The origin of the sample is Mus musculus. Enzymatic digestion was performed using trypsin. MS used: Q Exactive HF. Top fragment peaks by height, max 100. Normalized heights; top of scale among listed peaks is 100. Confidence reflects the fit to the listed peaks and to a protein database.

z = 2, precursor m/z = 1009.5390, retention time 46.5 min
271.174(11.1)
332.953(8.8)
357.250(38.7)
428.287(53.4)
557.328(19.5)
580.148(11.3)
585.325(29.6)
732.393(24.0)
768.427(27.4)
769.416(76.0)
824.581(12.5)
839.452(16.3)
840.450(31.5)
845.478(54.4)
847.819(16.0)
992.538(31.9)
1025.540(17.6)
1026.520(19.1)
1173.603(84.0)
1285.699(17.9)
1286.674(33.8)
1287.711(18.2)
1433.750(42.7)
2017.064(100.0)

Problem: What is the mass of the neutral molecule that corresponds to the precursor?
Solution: That works out to 2017.063 Da: (m/z − 1.00728) × 2.

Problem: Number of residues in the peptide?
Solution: Residue count: 17.

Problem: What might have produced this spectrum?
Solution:
- KEDLVFIFWAPEN[Deamidated]APLK	very high, 98%

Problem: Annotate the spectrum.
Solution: 1173.603 is y10, 769.416 is y7, 845.478 is b7, 428.287 is y4, 1433.750 is y12, 357.250 is y3, 1286.674 is y11, 992.538 is b8, 840.450 is y8, 585.325 is b5, 732.393 is b6, 557.328 is a5, 1026.520 is y9

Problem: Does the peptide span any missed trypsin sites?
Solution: 1 altogether: after K1.

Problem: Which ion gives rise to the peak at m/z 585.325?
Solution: Peak at m/z 585.325, assigned b5: the first 5 residues (KEDLV), charge 1+.

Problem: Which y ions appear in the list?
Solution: y3, y4, y7, y8, y9, y10, y11 and y12.